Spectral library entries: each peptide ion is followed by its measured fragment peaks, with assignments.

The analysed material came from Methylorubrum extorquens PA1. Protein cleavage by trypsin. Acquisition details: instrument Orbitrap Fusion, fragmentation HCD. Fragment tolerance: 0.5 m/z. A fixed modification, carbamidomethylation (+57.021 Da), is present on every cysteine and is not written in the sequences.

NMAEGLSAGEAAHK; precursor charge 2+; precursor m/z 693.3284
129.16 ... 9 = y1-H2O,
147.17 ... 14 = y1,
153.04 ... 8,
159.11 ... 9,
170.07 ... 50,
201.08 ... 10,
218.04 ... 64 = a2,
219.07 ... 9,
229.10 ... 10 = b2-NH3,
246.09 ... 100 = b2,
247.02 ... 8,
257.99 ... 22,
266.13 ... 9 = y2-H2O,
284.19 ... 17 = y2,
300.03 ... 7 = b3-NH3,
317.04 ... 58 = b3,
355.21 ... 8 = y3,
360.57 ... 8,
385.19 ... 9,
390.74 ... 9,
426.28 ... 11 = y4,
435.11 ... 13,
435.82 ... 8,
446.14 ... 17 = b4,
466.02 ... 11,
470.87 ... 13 = y10++,
486.21 ... 8 = b5-NH3,
503.27 ... 10 = b5,
517.66 ... 10,
537.30 ... 15 = y5-H2O,
552.91 ... 8,
555.28 ... 12 = y5,
564.83 ... 12,
570.68 ... 32 = y12++,
571.37 ... 8,
580.61 ... 10,
598.09 ... 8,
603.48 ... 10,
611.55 ... 8,
612.30 ... 35 = y6,
613.38 ... 10 = y6 iso1,
616.31 ... 9 = b6,
628.17 ... 8,
631.96 ... 7,
641.56 ... 13,
675.27 ... 8 = a7,
676.46 ... 7,
683.37 ... 35 = y7,
684.62 ... 24 = precursor-H2O++,
746.27 ... 7 = a8,
751.25 ... 8,
752.50 ... 10,
770.49 ... 70 = y8,
771.53 ... 13 = y8 iso1,
784.73 ... 8,
883.59 ... 11 = y9,
884.39 ... 13,
940.50 ... 66 = y10,
941.54 ... 26 = y10 iso1,
1051.57 ... 19 = y11-H2O,
1069.62 ... 47 = y11,
1070.50 ... 13 = y11 iso1,
1140.65 ... 57 = y12,
1141.67 ... 19 = y12 iso1
Chance of being right: 0.99

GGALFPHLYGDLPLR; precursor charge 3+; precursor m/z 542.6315
120.19 ... 16 = immonium F,
129.14 ... 14,
141.12 ... 27,
157.15 ... 13 = y1-H2O,
175.12 ... 16 = y1,
186.22 ... 50 = b3,
187.14 ... 14,
201.04 ... 18,
223.05 ... 13,
233.11 ... 15,
235.07 ... 65,
236.04 ... 11,
242.23 ... 11,
251.05 ... 18,
254.17 ... 10,
271.06 ... 25,
298.96 ... 15,
319.22 ... 17,
348.33 ... 10,
363.01 ... 11,
368.26 ... 11 = y3-NH3,
373.21 ... 12,
385.34 ... 27 = y3,
392.64 ... 11,
402.20 ... 20,
407.08 ... 12,
418.39 ... 10,
440.84 ... 21,
451.26 ... 11,
454.24 ... 11,
467.52 ... 13,
489.26 ... 12,
491.30 ... 11,
495.32 ... 12,
498.39 ... 36 = y4,
514.89 ... 12,
524.22 ... 11,
536.53 ... 60,
537.40 ... 28,
548.13 ... 10,
550.57 ... 11,
564.37 ... 18,
580.81 ... 14,
582.10 ... 14,
584.06 ... 11,
591.05 ... 100 = y10++,
591.92 ... 11,
593.40 ... 14,
629.31 ... 30,
647.15 ... 13,
653.43 ... 12 = y6-NH3,
655.43 ... 15,
664.53 ... 52 = y11++,
669.62 ... 11,
670.47 ... 31 = y6,
685.10 ... 12,
720.50 ... 12,
825.27 ... 11,
833.59 ... 67 = y7,
834.53 ... 25 = y7 iso1,
835.54 ... 11,
946.56 ... 47 = y8,
947.43 ... 21 = y8 iso1,
948.30 ... 10
Chance of being right: 0.99

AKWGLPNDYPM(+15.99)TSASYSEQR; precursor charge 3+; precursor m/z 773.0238
129.15 ... 27,
175.08 ... 10 = y1,
187.17 ... 22,
197.26 ... 12,
200.17 ... 14 = b2,
215.15 ... 15,
215.99 ... 11,
217.13 ... 11,
242.17 ... 11,
245.05 ... 23,
314.28 ... 11,
327.14 ... 26,
346.12 ... 11,
357.26 ... 13,
371.05 ... 13,
386.30 ... 12 = b3,
391.11 ... 12,
432.15 ... 12 = y3,
485.16 ... 23,
490.16 ... 23,
490.98 ... 16,
519.26 ... 19 = y4,
528.39 ... 13 = a5,
555.76 ... 12,
556.53 ... 37 = b5,
557.43 ... 15 = b5 iso1,
605.04 ... 11,
627.88 ... 19,
637.02 ... 100 = y11++,
645.56 ... 12 = b11++,
652.08 ... 12,
682.42 ... 18 = y5,
693.47 ... 11,
703.68 ... 19,
718.66 ... 14 = y12++,
719.46 ... 13,
723.99 ... 12,
745.37 ... 14,
751.37 ... 11 = y6-H2O,
758.28 ... 12,
763.76 ... 16,
769.43 ... 37 = y6,
770.48 ... 12 = y6 iso1,
831.02 ... 16,
833.04 ... 13 = y14++,
840.48 ... 48 = y7,
841.43 ... 17 = y7 iso1,
872.59 ... 14,
881.70 ... 28 = y15++,
882.52 ... 20,
884.64 ... 11,
902.74 ... 12,
925.25 ... 15,
927.37 ... 31 = y8,
928.39 ... 17 = y8 iso1,
944.93 ... 21,
975.64 ... 11,
996.99 ... 27,
997.73 ... 39,
998.73 ... 15,
1028.55 ... 27 = y9,
1029.55 ... 13 = y9 iso1,
1045.52 ... 21 = b9,
1208.61 ... 11
Chance of being right: 0.99

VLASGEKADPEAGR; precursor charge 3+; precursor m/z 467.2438
129.16 ... 28,
130.25 ... 3,
155.16 ... 3,
157.11 ... 5 = y1-H2O,
159.06 ... 4,
175.05 ... 4 = y1,
185.16 ... 74 = a2,
186.23 ... 5,
187.04 ... 5,
198.21 ... 4,
213.13 ... 31 = b2,
214.12 ... 3,
232.07 ... 2 = y2,
240.14 ... 8,
258.16 ... 3,
265.11 ... 5,
274.18 ... 5,
303.12 ... 16 = y3,
315.09 ... 5,
317.07 ... 3,
345.17 ... 4,
371.78 ... 4,
386.18 ... 2,
395.47 ... 4,
413.64 ... 3,
415.75 ... 2,
422.27 ... 10 = y8++,
426.03 ... 3,
432.15 ... 5 = y4,
449.42 ... 3,
455.34 ... 4,
473.17 ... 5,
478.15 ... 5,
486.74 ... 3 = y9++,
501.15 ... 6,
515.30 ... 15 = y10++,
516.26 ... 2,
526.31 ... 4,
527.31 ... 2,
529.28 ... 100 = y5,
530.33 ... 25 = y5 iso1,
544.30 ... 5,
558.91 ... 39 = y11++,
559.84 ... 3,
564.00 ... 4,
576.55 ... 3,
585.24 ... 12 = y12-H2O++ or b12++,
586.05 ... 6,
588.27 ... 7,
594.52 ... 96 = y12++,
595.59 ... 6,
641.55 ... 4,
642.33 ... 5,
644.31 ... 16 = y6,
645.31 ... 5 = y6 iso1,
651.12 ... 19 = y13++,
659.33 ... 23,
660.23 ... 4,
715.39 ... 29 = y7,
716.42 ... 10 = y7 iso1,
772.57 ... 2,
843.51 ... 11 = y8,
844.45 ... 3 = y8 iso1,
885.43 ... 3
Chance of being right: 0.99

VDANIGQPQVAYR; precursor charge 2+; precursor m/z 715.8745
129.24 ... 3,
175.15 ... 5 = y1,
186.02 ... 11,
187.10 ... 7,
200.17 ... 7,
215.07 ... 15 = b2,
228.13 ... 4,
283.14 ... 3,
286.08 ... 8 = b3,
299.21 ... 3,
301.05 ... 14,
311.21 ... 3,
325.12 ... 5,
338.18 ... 6 = y2,
353.33 ... 3,
354.19 ... 4,
355.03 ... 6,
367.20 ... 4 = y6++,
369.09 ... 3,
372.13 ... 3 = a4,
382.23 ... 6 = b4-H2O,
383.07 ... 7 = b4-NH3,
386.15 ... 7,
396.21 ... 4,
397.08 ... 4,
400.14 ... 21 = b4,
401.09 ... 3 = b4 iso1,
409.19 ... 15 = y3,
414.18 ... 13,
450.30 ... 3,
465.17 ... 3,
467.23 ... 3,
468.27 ... 10,
485.25 ... 8 = a5,
486.29 ... 4,
495.35 ... 3 = b5-H2O,
496.34 ... 5 = b5-NH3,
508.35 ... 6 = y4,
513.35 ... 11 = b5,
553.33 ... 5 = b6-NH3,
585.06 ... 3,
594.42 ... 4,
599.24 ... 3,
600.57 ... 3,
634.27 ... 3,
673.45 ... 4,
681.37 ... 9 = b7-NH3,
698.29 ... 6 = b7,
699.03 ... 5,
706.75 ... 7,
707.65 ... 3,
708.75 ... 3,
733.50 ... 100 = y6,
734.46 ... 18 = y6 iso1,
818.61 ... 5,
861.43 ... 10 = y7,
862.53 ... 3 = y7 iso1,
901.48 ... 4 = y8-NH3,
918.54 ... 87 = y8,
919.55 ... 29 = y8 iso1,
931.58 ... 6,
1031.73 ... 12 = y9,
1032.67 ... 4 = y9 iso1,
1145.67 ... 4 = y10
Chance of being right: 0.99